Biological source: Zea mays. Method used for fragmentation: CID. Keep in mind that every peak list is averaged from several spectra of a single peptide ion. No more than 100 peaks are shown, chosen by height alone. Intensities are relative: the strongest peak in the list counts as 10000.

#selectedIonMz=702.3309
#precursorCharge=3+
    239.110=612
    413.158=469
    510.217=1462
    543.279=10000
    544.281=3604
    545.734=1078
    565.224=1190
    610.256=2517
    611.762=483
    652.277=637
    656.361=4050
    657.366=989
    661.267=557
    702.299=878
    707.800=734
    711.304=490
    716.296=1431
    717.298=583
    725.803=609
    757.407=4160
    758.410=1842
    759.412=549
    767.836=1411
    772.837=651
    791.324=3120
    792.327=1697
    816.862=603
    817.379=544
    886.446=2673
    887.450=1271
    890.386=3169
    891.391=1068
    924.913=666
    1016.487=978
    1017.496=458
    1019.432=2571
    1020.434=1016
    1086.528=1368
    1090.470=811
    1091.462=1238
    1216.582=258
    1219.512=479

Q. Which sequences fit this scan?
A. THPDNPEVEAEETLPEAAR (99%)

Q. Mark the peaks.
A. b2 239.110, b9++ 510.217, y5 543.279, y5 M+1 544.281, b10++ 545.734, b5 565.224, b11++ 610.256, int(PDNPEV) 652.277, y6 656.361, y6 M+1 657.366, b13-H2O++ 716.296, y7 757.407, y7 M+1 758.410, y7 M+2 759.412, b14-H2O++ 772.837, b7 791.324, b7 M+1 792.327, y8 886.446, y8 M+1 887.450, b8 890.386, b8 M+1 891.391, y17-H2O++ 924.913, b9 1019.432, b9 M+1 1020.434, y10 1086.528, b10 1090.470, b11 1219.512

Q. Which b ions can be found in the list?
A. b2, b5, b7, b8, b9, b10 and b11.